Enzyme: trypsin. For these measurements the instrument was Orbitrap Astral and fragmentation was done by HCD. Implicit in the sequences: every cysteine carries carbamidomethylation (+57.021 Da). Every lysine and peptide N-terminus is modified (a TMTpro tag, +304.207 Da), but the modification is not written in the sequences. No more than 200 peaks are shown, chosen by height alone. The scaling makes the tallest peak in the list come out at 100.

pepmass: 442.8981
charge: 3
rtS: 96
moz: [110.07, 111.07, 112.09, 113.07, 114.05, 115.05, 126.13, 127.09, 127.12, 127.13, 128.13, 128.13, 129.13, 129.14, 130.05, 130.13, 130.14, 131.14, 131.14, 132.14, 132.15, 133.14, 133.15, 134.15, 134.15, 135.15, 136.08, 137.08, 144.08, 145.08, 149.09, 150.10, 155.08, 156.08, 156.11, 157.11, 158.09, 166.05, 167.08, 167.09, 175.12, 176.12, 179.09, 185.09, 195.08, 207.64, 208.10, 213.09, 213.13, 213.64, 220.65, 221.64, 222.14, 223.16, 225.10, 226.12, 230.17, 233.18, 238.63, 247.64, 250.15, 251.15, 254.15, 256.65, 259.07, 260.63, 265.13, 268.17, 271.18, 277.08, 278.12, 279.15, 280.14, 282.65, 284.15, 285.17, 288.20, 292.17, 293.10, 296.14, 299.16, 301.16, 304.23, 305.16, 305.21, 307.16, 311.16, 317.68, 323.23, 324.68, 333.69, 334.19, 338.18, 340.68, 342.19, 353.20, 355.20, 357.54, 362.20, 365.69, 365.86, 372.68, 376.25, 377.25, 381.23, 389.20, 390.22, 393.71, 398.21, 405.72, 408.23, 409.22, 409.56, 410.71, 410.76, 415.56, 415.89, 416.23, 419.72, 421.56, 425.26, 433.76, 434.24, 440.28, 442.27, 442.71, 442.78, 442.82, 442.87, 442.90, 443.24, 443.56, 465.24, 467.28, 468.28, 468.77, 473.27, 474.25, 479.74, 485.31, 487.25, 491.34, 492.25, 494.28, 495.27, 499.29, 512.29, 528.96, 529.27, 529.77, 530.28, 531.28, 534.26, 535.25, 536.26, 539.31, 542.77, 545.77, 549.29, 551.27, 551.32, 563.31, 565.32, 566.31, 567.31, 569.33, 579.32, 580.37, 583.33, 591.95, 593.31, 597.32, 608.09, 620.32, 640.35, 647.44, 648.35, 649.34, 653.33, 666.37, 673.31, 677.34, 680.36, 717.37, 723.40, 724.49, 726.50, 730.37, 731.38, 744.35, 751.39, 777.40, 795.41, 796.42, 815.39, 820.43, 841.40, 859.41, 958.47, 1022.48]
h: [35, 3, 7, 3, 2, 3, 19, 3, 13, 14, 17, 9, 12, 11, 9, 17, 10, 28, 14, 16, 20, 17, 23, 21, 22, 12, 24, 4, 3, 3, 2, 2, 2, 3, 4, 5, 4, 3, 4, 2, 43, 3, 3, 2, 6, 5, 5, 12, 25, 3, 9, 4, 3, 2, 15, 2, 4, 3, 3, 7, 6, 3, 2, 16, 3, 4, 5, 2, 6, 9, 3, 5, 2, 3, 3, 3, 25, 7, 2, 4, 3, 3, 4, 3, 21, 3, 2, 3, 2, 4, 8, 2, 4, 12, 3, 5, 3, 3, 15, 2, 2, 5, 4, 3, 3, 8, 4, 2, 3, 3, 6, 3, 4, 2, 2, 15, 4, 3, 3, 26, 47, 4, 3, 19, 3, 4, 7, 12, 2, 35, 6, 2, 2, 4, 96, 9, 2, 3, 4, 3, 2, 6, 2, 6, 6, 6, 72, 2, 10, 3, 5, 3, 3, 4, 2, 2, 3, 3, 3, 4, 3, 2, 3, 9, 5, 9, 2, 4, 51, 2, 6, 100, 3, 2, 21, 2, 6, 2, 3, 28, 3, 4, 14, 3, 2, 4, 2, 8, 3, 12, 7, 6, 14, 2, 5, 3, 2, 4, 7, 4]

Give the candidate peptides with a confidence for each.
YEM[Oxidation]ASHLR (confident)

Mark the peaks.
175.12 → y1
288.20 → y2
425.26 → y3
213.13 → y3^2
512.29 → y4
256.65 → y4^2
583.33 → y5
292.17 → y5^2
730.37 → y6
365.69 → y6^2
859.41 → y7
468.28 → b1
597.32 → b2
744.35 → b3
815.39 → b4
157.11 → y1-H2O
158.09 → y1-NH3
271.18 → y2-NH3
408.23 → y3-NH3
494.28 → y4-H2O
495.27 → y4-NH3
247.64 → y4-H2O^2
565.32 → y5-H2O
566.31 → y5-NH3
666.37 → y6-CH4SO
333.69 → y6-CH4SO^2
795.41 → y7-CH4SO
841.40 → y7-H2O
680.36 → b3-CH4SO
751.39 → b4-CH4SO
440.28 → a1
569.33 → a2
421.56 → precursor-CH4SO^3
442.90 → precursor^3
223.16 → HL-CO internal
225.10 → SH internal
251.15 → HL internal
259.07 → EM[Oxidation]-H2O internal
277.08 → EM[Oxidation] internal
278.12 → ASH-H2O internal
296.14 → ASH internal
338.18 → SHL internal
409.22 → ASHL internal
110.07 → imm H
112.09 → imm R-NH3
136.08 → imm Y
305.21 → cleaved tag
126.13 → tag reporter
127.12 → tag reporter
127.13 → tag reporter
128.13 → tag reporter
128.13 → tag reporter
129.13 → tag reporter
129.14 → tag reporter
130.13 → tag reporter
130.14 → tag reporter
131.14 → tag reporter
131.14 → tag reporter
132.14 → tag reporter
132.15 → tag reporter
133.14 → tag reporter
133.15 → tag reporter
134.15 → tag reporter
134.15 → tag reporter
135.15 → tag reporter
111.07 → imm H 13C
137.08 → imm Y 13C
176.12 → y1 13C
213.64 → y3^2 13C
334.19 → y6-CH4SO^2 13C
567.31 → y5-NH3 13C
731.38 → y6 13C
796.42 → y7-CH4SO 13C

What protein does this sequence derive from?
Profilin-1 (PFN1, P07737), residues 129 to 136.

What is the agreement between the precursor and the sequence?
m/z (calc) = 442.8980; error = +0.2 ppm.

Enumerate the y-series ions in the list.
y1, y2, y3, y4, y5, y6 and y7.

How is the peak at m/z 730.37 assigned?
The peak at m/z 730.37 is y6: the last 6 residues (MASHLR), charge 1+.